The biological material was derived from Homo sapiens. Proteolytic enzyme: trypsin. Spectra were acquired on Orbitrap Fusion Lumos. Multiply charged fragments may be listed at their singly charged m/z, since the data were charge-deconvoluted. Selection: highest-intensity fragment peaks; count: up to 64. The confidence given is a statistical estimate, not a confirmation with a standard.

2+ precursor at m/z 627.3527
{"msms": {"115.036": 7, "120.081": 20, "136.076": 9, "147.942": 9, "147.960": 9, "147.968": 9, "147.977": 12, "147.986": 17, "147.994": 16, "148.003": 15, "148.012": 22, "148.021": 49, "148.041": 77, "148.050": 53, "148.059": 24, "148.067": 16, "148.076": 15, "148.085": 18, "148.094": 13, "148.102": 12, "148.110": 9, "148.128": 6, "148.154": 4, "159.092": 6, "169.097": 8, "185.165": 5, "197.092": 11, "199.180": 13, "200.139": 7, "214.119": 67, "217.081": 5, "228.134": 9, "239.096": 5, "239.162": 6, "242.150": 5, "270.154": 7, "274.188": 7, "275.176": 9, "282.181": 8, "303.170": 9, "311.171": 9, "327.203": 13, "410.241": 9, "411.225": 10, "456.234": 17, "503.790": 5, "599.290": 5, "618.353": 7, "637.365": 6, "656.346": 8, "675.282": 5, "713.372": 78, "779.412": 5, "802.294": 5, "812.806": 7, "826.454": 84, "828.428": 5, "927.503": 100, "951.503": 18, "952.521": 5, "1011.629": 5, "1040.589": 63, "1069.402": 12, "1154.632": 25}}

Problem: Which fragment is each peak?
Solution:
y2	270.154
y3	456.234
y5	656.346
y6	713.372
y7	826.454
y8	927.503
y9	1040.589
y10	1154.632
b2	214.119
b3	327.203
b2-NH3	197.092
b4-H2O	410.241
b4-NH3	411.225
precursor-H2O^2	618.353
int. NL-CO	200.139
int. NL	228.134
imm W	159.092

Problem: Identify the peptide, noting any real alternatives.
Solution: VNLTLGSIWDK[Label:13C(6)15N(2)]
Estimated confidence: high

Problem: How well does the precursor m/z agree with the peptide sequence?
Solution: The mass error is +0.1 ppm, as the calculated m/z is 627.3526.

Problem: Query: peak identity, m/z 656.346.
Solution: The peak at m/z 656.346 belongs to y5, i.e. the last 5 residues (SIWDK), charge 1+.

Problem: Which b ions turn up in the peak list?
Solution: b2 and b3.